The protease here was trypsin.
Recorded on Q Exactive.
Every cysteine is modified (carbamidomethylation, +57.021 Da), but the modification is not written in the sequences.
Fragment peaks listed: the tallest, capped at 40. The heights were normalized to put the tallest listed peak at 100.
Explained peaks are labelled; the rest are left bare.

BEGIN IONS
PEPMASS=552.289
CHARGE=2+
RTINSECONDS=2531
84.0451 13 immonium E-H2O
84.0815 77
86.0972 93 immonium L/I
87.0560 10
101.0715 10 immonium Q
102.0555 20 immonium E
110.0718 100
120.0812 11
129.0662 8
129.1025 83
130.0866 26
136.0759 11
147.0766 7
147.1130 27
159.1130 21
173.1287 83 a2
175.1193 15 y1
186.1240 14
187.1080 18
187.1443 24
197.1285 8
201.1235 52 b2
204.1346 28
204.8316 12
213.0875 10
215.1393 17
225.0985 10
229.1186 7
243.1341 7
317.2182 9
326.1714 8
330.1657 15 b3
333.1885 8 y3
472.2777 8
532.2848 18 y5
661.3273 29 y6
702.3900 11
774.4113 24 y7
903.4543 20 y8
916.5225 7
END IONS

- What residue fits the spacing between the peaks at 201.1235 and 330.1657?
  A residue mass of 129.0426, that of glutamate (E), matches the observed gap of 129.0422.

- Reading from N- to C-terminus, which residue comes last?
  Arginine (R)

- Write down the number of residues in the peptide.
  It contains 10 residues.

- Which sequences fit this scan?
  - SLEIEAQASR 99%

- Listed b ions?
  b2 and b3.